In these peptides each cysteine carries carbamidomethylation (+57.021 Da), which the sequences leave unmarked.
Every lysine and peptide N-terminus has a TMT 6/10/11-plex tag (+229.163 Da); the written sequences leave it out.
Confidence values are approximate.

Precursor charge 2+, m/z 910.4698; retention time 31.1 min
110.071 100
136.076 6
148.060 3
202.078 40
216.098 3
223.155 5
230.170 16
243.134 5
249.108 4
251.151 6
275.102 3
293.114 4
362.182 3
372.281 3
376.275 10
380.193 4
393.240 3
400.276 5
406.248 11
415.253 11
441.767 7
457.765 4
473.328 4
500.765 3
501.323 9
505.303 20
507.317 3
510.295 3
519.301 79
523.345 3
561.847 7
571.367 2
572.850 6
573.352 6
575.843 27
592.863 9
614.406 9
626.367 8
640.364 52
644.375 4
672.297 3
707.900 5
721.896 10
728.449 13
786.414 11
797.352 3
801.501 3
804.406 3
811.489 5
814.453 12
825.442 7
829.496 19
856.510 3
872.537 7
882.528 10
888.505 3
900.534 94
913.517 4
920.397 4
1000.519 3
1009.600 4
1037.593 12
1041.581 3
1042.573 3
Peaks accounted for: 148.060 y1+ +E; 249.108 y2+ +T; 920.397 y7+; 400.276 b2+ +GI; 501.323 b3+ +T; 614.406 b4+ +I; 728.449 b5+ +N; 829.496 b6+ +T; 900.534 b7+ +A; 1037.593 b8+ +H; 519.301 b8++; 575.843 b9++ +I; 640.364 b10++ +E; 721.896 b11++ +Y; 786.414 b12++ +E; 811.489 b6-H2O+; 882.528 b7-H2O+; 510.295 b8-H2O++; 372.281 a2+; 473.328 a3+; 801.501 a6+; 872.537 a7+; 1009.600 a8+; 216.098 NT internal; 223.155 HI-CO internal; 243.134 IE internal; 251.151 HI internal; 275.102 EY-H2O internal; 293.114 EY internal; 362.182 HIE-H2O internal; 380.193 HIE internal; 110.071 imm(H); 136.076 imm(Y); 230.170 intact tag
Call: GITINTAHIEYETE, 99%
Modified residues: only the fixed ones; Theoretical neutral mass: 1818.9202 Da; Mass error: +2.6 ppm; Intensity explained: 72%; Backbone bonds with an ion: 12 of 13; Precursor neutral mass: 1818.925 Da; Cleavage: one end was not made by the enzyme; Residues whose order the peaks leave open: G1-I2

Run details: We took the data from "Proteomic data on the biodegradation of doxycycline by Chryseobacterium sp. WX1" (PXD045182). The material is from Chryseobacterium sp. P567. Experimental condition: strain: WX1; material: cells; time: 24 h; medium: doxycycline degradation medium. The enzyme used for digestion was trypsin. Instrument and fragmentation method: Orbitrap Exploris 480, HCD.